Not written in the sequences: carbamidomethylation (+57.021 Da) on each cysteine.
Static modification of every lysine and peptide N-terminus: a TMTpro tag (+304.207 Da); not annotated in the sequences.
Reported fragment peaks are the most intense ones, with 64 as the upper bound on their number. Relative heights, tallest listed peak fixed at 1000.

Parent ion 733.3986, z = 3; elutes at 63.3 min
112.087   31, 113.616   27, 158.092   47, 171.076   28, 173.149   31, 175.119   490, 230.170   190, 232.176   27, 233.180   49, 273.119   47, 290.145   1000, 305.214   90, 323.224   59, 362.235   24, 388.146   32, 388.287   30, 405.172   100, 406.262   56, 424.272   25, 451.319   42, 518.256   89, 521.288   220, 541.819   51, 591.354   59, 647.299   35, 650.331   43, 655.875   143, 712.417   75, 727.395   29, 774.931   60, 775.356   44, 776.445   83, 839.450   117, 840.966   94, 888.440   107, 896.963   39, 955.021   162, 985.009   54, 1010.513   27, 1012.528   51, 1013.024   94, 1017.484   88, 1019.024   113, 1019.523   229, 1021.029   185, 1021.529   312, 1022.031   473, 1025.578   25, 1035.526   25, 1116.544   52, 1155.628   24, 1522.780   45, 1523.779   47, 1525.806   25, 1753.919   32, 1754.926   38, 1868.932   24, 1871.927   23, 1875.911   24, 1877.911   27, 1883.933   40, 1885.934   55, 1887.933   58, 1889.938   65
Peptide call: TN(deam)EKVELQELN(deam)DR
Chance of being right: 99%
Error: +0.7 ppm; Matched intensity: 59%; Backbone bonds with an ion: 12 of 12; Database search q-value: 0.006; Precursor neutral mass: 2197.174 Da
Fragment matches: y1 at 175.119, y2 at 290.145, y3 at 405.172, y4 at 518.256, y5 at 647.299, y6 at 775.356, y7 at 888.440, y8 at 1017.484, y9 at 1116.544, y10(2+) at 774.931, y11(2+) at 839.450, y12(2+) at 896.963, b1 at 406.262, b2 at 521.288, b3 at 650.331, b4(2+) at 541.819, b5(2+) at 591.354, b6(2+) at 655.875, b7(2+) at 712.417, b8(2+) at 776.445, b9(2+) at 840.966, b11(2+) at 955.021, b12(2+) at 1012.528, y1-NH3 at 158.092, y2-NH3 at 273.119, y3-NH3 at 388.146, parent-H2O(3+) at 727.395, imm. R-NH3 at 112.087, cleaved tag at 305.214, b12(2+) isotope at 1013.024

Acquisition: Biological source: Homo sapiens. The protease used was trypsin. Measured on Orbitrap Exploris 480 (HCD).